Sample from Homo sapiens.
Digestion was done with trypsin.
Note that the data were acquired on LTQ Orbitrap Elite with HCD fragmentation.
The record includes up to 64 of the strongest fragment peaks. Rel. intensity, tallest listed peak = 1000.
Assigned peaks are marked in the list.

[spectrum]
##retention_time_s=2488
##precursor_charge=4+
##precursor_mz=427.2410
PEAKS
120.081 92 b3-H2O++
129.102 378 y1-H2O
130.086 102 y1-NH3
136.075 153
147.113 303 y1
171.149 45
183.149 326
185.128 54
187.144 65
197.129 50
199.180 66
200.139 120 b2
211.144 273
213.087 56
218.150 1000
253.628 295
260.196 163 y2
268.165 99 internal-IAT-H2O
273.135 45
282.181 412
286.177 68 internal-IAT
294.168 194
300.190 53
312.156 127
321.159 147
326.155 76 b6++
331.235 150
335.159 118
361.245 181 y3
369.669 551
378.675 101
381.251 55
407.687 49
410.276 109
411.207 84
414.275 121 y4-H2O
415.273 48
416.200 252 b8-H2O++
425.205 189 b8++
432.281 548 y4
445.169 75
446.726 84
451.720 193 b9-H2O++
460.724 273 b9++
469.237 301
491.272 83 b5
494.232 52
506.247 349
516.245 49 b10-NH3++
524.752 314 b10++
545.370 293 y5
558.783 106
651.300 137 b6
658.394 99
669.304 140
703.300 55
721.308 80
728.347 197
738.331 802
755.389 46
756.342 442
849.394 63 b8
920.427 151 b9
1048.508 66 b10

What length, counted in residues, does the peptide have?
It contains 16 residues.

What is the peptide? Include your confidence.
KAGPHC[Carbamidomethyl]PTAQLIATLK, confident